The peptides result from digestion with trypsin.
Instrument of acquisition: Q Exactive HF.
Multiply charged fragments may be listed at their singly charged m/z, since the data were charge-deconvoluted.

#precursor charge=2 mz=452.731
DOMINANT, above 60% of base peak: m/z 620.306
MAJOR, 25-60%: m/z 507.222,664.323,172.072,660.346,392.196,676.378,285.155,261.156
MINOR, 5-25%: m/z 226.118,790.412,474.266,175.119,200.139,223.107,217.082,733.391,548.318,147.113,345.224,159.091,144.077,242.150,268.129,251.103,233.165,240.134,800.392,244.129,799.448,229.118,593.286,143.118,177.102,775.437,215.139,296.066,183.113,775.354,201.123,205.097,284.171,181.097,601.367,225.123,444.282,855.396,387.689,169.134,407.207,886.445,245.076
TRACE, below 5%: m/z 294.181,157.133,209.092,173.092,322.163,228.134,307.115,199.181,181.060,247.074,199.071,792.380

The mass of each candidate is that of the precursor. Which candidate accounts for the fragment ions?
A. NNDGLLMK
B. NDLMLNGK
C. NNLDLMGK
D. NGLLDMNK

D (NGLLDMNK). b and y ions that find a matching peak: 3 for A, 2 for B, 3 for C and 9 for D.

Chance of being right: 99%
Interpreted peaks:
147.113  y1
261.156  y2
392.196  y3
507.222  y4
620.306  y5
733.391  y6
790.412  y7
172.072  b2
285.155  b3
244.129  y2-17
268.129  b3-17
144.077  a2
201.123  int. LD-28
229.118  int. LD
247.074  int. DM